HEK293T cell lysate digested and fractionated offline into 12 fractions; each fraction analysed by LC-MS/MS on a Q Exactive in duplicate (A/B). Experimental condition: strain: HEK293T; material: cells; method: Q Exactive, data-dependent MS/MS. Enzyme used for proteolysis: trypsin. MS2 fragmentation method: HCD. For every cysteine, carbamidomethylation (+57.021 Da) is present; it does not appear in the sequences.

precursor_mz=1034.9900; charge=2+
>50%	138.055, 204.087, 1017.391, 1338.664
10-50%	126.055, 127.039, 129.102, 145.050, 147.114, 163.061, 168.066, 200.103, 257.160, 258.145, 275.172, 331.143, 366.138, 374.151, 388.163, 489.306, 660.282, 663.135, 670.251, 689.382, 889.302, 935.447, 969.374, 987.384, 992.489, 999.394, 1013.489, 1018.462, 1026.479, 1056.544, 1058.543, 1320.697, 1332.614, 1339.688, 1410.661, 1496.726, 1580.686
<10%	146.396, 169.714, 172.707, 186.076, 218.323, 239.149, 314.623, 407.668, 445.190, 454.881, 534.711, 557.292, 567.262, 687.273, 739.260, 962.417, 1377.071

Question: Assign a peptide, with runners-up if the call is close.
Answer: (+43.01)-GVMGGQSAGPQHTEAETIQK [very strong]

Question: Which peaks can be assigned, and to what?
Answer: y1-H2O = 129.102, y1 = 147.114, b2 = 200.103, y2-H2O = 257.160, y2-NH3 = 258.145, y2 = 275.172, b3 = 331.143, int. MGGQ = 374.151, b4 = 388.163, b5 = 445.190, y4 = 489.306, b7 = 660.282, y6 = 689.382, y18²⁺ = 935.447, parent-NH3²⁺ = 1026.479, y9 = 1056.544, y12 = 1338.664, y14 = 1496.726, b16 = 1580.686